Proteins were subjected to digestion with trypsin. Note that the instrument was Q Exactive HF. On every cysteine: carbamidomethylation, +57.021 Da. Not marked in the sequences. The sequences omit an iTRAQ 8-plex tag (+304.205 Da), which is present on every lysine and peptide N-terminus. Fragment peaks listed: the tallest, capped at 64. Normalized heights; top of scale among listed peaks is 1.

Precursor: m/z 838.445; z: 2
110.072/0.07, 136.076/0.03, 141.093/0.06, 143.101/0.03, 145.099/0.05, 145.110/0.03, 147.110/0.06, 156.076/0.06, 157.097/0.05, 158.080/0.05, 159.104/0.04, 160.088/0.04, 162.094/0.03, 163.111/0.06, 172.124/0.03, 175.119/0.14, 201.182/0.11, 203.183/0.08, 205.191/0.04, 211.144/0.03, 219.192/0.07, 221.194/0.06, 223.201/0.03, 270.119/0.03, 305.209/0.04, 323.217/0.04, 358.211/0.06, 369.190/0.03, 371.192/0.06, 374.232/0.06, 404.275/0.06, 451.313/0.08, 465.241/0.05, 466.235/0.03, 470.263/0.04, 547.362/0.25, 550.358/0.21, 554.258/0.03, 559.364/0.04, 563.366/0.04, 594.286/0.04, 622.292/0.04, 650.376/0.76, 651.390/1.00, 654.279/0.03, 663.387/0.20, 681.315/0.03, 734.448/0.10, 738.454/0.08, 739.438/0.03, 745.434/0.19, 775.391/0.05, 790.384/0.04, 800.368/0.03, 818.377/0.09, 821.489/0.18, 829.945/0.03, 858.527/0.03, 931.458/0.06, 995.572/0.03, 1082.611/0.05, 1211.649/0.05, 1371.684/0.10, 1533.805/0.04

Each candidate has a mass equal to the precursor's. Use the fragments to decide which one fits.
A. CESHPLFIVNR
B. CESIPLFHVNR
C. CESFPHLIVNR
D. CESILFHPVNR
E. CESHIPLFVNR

Best fit: E

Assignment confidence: almost certain, 99%
Peaks accounted for:
imm H: 110.07
y1: 175.12
b1: 465.24
b5^2: 466.24
b2: 594.29
b3: 681.32
y6: 745.43
a4: 790.38
b4-H2O: 800.37
b4: 818.38
y7: 858.53
b5: 931.46
y8: 995.57
y9: 1082.61
y10: 1211.65